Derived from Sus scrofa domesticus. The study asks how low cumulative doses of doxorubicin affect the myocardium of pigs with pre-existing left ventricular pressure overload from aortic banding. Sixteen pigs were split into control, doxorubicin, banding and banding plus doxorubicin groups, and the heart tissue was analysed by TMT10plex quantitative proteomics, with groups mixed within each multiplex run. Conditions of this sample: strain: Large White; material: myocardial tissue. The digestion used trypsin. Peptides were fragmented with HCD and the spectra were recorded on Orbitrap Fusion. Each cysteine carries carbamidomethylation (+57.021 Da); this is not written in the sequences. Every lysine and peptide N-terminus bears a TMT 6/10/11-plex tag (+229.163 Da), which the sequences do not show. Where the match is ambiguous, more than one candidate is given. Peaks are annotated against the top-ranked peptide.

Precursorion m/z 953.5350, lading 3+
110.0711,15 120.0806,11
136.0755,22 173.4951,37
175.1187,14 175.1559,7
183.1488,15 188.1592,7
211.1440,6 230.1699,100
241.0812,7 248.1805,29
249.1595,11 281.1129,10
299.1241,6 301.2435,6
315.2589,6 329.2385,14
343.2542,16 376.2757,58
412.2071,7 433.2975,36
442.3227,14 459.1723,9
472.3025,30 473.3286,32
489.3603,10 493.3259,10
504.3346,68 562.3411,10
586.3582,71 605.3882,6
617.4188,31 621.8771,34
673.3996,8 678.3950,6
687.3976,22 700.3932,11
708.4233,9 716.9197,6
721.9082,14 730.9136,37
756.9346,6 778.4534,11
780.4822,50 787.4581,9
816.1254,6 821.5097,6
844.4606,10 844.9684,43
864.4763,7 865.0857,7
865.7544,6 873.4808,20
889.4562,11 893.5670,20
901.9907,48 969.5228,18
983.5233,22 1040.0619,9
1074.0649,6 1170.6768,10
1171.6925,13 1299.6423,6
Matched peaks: whole tag (230.1699); b(7)(2+) (586.3582); y(3) (504.3346); y(1) (376.2757); y(5) (780.4822); b(14)(2+) (901.9907); b(12)(2+) (844.9684); b(10)(2+) (730.9136); y(2) (433.2975); b(8)(2+) (621.8771); y(4) (617.4188); imm(Y) (136.0755); b(9)(2+) (687.3976); b(15)(2+) (983.5233); y(6) (893.5670); b(13)(2+) (873.4808); b(1) (343.2542); b(10)-H2O(2+) (721.9082); b(2) (442.3227); b(11)-H2O(2+) (778.4534); b(5)(2+) (493.3259); y(9) (1170.6768); b(16)(2+) (1040.0619); b(11)(2+) (787.4581); b(13)-H2O(2+) (864.4763); b(9)-H2O(2+) (678.3950); a(1) (315.2589)
Sequence: IVKGEADAMSLDGGYIYIAGK - 99%
Modifications: only the fixed ones
Molecular formula: C121[13C]12H215N26[15N]3O37S
Precursor error: -1.3 ppm
Share of listed intensity explained: 65%
Bond coverage: 17 of 20
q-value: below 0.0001
Measured neutral mass: 2857.583 Da